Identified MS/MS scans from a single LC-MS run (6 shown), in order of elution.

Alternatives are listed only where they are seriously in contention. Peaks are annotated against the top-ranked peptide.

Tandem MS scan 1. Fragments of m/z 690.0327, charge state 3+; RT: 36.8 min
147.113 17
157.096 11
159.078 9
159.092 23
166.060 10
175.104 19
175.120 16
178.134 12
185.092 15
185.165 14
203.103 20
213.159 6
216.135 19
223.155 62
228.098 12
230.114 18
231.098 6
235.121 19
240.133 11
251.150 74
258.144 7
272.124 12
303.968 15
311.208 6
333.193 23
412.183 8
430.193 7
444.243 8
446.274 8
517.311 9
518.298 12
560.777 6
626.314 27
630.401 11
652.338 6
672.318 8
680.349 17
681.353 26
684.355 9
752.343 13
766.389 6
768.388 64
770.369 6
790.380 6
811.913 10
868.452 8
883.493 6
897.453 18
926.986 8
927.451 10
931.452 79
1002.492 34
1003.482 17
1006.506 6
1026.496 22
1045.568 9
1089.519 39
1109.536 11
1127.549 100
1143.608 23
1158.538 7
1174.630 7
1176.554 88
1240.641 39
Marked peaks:
147.11,y1
333.19,y2
446.27,y3
517.31,y4
630.40,y5
1045.57,y9
1174.63,y10
926.99,y16++
216.14,b2
444.24,b4
652.34,b6
766.39,b7
811.91,b15++
868.45,b16++
311.21,b3-H2O
1006.51,b9-NH3
560.78,b10-NH3++
684.36,prec-NH3+++
159.09,imm(W)
Best hit: SKLDHANKENSDVIALWK
Confidence: confident
Other contenders: none
Monoisotopic mass: 2067.0749 Da
Observed mass: 2067.076 Da
Order not shown by the fragments: S1-K2, L3-D4, H5-A6, N10-V13
Probable co-eluting peptide: TTSSAYSYTLER (2+, m/z 689.83): y1 175.12, b2 203.10, y5 681.35, y6 768.39, y7 931.45, y8 1002.49, y9 1089.52, y10 1176.55

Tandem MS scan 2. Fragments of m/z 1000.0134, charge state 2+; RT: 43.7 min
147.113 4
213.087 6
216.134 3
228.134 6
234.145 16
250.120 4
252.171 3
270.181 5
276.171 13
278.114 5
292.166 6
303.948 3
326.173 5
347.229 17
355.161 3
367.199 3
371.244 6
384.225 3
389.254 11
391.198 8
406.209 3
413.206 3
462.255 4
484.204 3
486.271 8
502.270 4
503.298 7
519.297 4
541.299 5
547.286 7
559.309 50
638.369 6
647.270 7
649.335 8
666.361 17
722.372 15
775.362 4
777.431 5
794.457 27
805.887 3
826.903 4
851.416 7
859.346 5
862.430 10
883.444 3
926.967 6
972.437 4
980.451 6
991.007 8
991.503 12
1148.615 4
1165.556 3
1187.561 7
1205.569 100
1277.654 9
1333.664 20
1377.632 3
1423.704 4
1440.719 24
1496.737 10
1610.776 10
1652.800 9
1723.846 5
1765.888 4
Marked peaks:
147.11,y1
234.15,y2
347.23,y3
462.26,y4
559.31,y5
722.37,y6
851.42,y7
980.45,y8
1205.57,y10
1333.66,y11
1496.74,y12
1610.78,y13
805.89,y13++
1723.85,y14
862.43,y14++
276.17,b2
389.25,b3
503.30,b4
666.36,b5
794.46,b6
1148.62,b9
1277.65,b10
1440.72,b11
1652.80,b13
826.90,b13++
1765.89,b14
883.44,b14++
926.97,b15++
216.13,y2-H2O
541.30,y5-H2O
1187.56,y10-H2O
371.24,b3-H2O
486.27,b4-NH3
649.34,b5-NH3
777.43,b6-NH3
638.37,a5
991.01,prec-H2O++
991.50,prec-NH3++
213.09,int PD
228.13,int LN
250.12,int NY-CO
278.11,int NY
292.17,int YK
326.17,int PDL
355.16,int PQE
391.20,int LNY
406.21,int NYK
413.21,int PDLS
484.20,int PQEE
519.30,int KLNY
647.27,int PQEEY
Best hit: FKLNYKPQEEYPDLSK
Confidence: confident
Other contenders: none
Monoisotopic mass: 1998.0098 Da
Observed mass: 1998.012 Da
Order not shown by the fragments: F1-K2, P7-Q8

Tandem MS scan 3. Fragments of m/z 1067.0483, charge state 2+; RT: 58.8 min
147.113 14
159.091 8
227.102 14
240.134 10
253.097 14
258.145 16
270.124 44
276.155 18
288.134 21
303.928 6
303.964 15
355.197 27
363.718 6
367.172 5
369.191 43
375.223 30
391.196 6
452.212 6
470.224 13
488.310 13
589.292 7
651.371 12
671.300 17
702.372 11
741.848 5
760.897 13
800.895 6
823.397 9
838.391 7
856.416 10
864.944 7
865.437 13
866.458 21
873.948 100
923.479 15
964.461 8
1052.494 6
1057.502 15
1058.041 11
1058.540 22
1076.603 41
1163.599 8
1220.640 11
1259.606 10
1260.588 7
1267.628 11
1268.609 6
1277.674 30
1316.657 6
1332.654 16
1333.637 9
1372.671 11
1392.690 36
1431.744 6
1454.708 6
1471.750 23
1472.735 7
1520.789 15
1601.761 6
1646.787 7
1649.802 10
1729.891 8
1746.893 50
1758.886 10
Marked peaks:
147.11,y1
276.16,y2
375.22,y3
488.31,y4
651.37,y5
866.46,y7
1076.60,y9
1220.64,y11
1277.67,y12
1392.69,y13
1520.79,y14
760.90,y14++
1746.89,y16
873.95,y16++
923.48,y17++
288.13,b2
856.42,b7
1057.50,b10
1267.63,b12
823.40,b15++
1758.89,b16
258.15,y2-H2O
864.94,y16-H2O++
865.44,y16-NH3++
270.12,b2-H2O
369.19,b3-H2O
1058.04,prec-H2O++
1058.54,prec-NH3++
227.10,int PE
355.20,int PEK
391.20,int NYI
470.22,int PEKD
159.09,imm(W)
Best hit: WTVPEKDGGSPITNYIVEK
Confidence: confident
Other contenders: none
Monoisotopic mass: 2132.0790 Da
Observed mass: 2132.082 Da
Order not shown by the fragments: W1-T2, P4-E5, G9-S10, P11-I12, T13-N14

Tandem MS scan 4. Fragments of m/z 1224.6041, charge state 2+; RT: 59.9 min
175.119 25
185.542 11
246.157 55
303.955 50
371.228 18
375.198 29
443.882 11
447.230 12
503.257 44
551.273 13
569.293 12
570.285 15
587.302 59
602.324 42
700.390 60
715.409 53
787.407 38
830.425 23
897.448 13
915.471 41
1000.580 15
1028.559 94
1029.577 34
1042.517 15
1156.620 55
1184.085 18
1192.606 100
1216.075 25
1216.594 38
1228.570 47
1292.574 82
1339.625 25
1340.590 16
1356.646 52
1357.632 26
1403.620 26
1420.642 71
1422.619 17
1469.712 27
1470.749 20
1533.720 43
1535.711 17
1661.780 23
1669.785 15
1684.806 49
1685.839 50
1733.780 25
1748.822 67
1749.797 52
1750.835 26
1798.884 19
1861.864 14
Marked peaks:
175.12,y1
246.16,y2
375.20,y3
503.26,y4
602.32,y5
715.41,y6
830.43,y7
1292.57,y11
1420.64,y12
1533.72,y13
1661.78,y14
1748.82,y15
371.23,b3
587.30,b5
700.39,b6
787.41,b7
915.47,b8
1028.56,b9
1156.62,b10
1733.78,b15
1042.52,y9-CH4SO
1356.65,y12-CH4SO
1403.62,y12-NH3
1684.81,y15-CH4SO
569.29,b5-H2O
570.29,b5-NH3
1669.79,b15-CH4SO
1192.61,prec-CH4SO++
1216.08,prec-NH3++
Best hit: KLETDISQIQGEM[Oxidation]EDIVQEAR
Confidence: confident
Other contenders: none
Monoisotopic mass: 2447.1850 Da
Observed mass: 2447.194 Da
Order not shown by the fragments: K1-E3, T4-D5, G11-E14

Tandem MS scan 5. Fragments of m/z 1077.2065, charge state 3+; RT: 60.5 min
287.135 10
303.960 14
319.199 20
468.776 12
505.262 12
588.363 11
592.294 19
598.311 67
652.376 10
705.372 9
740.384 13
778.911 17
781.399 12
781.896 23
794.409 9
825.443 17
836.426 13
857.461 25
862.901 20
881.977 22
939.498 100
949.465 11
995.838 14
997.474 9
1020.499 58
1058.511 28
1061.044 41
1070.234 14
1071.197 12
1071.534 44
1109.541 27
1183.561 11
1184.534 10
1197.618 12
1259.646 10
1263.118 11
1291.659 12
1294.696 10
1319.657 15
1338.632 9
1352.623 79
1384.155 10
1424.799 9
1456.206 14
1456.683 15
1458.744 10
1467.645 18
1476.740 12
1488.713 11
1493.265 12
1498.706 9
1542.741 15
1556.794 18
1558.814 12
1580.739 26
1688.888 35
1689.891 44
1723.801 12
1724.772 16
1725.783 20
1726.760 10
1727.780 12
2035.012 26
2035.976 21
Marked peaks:
319.20,y3
505.26,y5
592.29,y6
705.37,y7
836.43,y8
1109.54,y10
1352.62,y13
1467.65,y14
1580.74,y15
2035.01,y20
468.78,b8++
598.31,b11++
1294.70,b12
740.38,b14++
825.44,b16++
881.98,b17++
939.50,b18++
1061.04,b21++
1197.62,b23++
1263.12,b24++
1319.66,b25++
1456.21,b28++
1542.74,y30-NH3++
1071.20,prec-H2O+++
1071.53,prec-NH3+++
Best hit: KPRPTRAEGSDVANAVLDGADC[Carbamidomethyl]IMLSGETAK
Confidence: fairly confident
Other contenders: none
Monoisotopic mass: 3228.5867 Da
Observed mass: 3228.598 Da
Order not shown by the fragments: K1-E8, G9-D11, A13-N14, A15-V16, G19-D21, C22-I23, G27-E28, T29-K31

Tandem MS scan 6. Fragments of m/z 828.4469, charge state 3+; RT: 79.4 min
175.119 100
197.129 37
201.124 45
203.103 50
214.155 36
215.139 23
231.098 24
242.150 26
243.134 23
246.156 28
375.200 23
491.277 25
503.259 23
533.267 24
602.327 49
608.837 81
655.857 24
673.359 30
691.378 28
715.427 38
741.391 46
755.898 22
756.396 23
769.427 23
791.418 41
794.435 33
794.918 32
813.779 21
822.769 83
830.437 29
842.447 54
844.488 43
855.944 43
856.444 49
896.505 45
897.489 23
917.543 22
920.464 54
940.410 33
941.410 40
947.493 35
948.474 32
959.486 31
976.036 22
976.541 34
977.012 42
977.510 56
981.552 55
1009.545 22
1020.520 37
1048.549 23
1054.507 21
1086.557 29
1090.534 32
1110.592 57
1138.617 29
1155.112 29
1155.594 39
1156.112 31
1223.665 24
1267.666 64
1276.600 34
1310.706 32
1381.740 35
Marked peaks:
175.12,y1
533.27,y4
608.84,y10++
673.36,y11++
896.51,b8
1138.62,b10
1267.67,b11
976.04,b17++
1155.11,b20++
1086.56,y9-NH3
1155.59,y20-NH3++
822.77,prec-NH3+++
976.54,b17++ M+1
Best hit: RANLLQAEIEELRATLEQTER
Confidence: fairly confident
Other contenders: none
Monoisotopic mass: 2482.3140 Da
Observed mass: 2482.319 Da
Order not shown by the fragments: R1-E8, I9-E10, L12-E17, Q18-E20

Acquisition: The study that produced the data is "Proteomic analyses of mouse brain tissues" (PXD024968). Taxon: Mus musculus. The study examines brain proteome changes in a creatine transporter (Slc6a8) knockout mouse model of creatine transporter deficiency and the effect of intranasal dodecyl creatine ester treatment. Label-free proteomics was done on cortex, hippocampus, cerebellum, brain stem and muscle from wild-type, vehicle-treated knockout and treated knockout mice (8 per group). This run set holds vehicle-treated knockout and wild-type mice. Protein digestion was performed with trypsin. Mass spectrometer Q Exactive HF, fragmentation HCD.